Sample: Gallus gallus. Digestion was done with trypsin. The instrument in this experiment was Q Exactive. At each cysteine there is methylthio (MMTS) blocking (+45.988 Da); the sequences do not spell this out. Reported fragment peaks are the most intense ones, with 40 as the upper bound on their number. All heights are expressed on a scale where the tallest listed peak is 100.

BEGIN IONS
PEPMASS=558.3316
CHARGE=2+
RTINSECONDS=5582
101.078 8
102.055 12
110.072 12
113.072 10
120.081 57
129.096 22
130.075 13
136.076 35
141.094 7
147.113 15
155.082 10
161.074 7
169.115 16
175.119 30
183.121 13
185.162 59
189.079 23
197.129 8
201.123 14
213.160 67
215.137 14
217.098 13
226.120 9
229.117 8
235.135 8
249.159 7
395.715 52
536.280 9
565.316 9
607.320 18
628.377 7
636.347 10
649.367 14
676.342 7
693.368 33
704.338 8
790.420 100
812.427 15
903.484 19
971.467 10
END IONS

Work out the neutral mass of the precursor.
First m/z − 1.00728, then × 2: 1114.649 Da.

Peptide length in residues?
11 residues.

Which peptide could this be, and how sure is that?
{"VLLPGAATFAR": "confident, 99%"}

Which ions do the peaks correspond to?
175.12: y1
565.32: y5
636.35: y6
693.37: y7
790.42: y8
395.72: y8^2
213.16: b2
676.34: y7-17
185.16: a2
155.08: internal PG
226.12: internal PGA
120.08: immonium F

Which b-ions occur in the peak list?
b2.

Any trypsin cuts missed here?
Count: 0.